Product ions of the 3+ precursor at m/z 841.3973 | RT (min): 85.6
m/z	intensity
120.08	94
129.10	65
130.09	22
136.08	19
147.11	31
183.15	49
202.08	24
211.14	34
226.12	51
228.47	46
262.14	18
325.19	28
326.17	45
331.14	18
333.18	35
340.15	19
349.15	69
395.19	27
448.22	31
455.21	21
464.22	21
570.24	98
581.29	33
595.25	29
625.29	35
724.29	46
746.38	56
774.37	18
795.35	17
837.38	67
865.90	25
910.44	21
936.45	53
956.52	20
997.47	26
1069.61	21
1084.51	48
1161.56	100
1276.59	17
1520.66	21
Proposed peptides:
* NSFVASSVPLDEDPQVIEMMADK (confidence 0.99)
Modifications: none
Intensity explained: 77%
Protein match: Kinesin-like protein KIF14 (KIF14, Q15058)
Position in protein: 172-194
Protein's organism: Homo sapiens
Neutral mass: 2521.170 Da
Stretches of unproven order: N1-S2, A5-V8, P9-L10, D11-E12, P14-Q15
Peak labels: y10 = 1161.56, int. PLDED = 570.24, Imm-F = 120.08, b3 = 349.15, y7 = 837.38, y1-H2O = 129.10, y8 = 936.45, int. PQ = 226.12, int. PL-CO = 183.15, y6 = 724.29, int. PLD = 326.17, y3 = 333.18, int. PL = 211.14, y10 2+ = 581.29, y1 = 147.11, b4 = 448.22, y5 = 595.25, int. PQV = 325.19, y15 2+ = 865.90, b2 = 202.08, y1-NH3 = 130.09, y4 = 464.22, int. PLDE = 455.21, y13 = 1520.66, y2 = 262.14, b8-H2O = 774.37, b3-H2O = 331.14, y11 = 1276.59

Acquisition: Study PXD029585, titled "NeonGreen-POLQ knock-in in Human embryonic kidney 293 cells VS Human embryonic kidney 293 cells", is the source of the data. Species sampled: Homo sapiens. Conditions of this sample: strain: HEK-293T; material: nuclear extract; extract: mNeonGreen-Trap immunoprecipitation. Digestion: trypsin. Mass spectrometer: Orbitrap Exploris 480. Fragmentation method: HCD.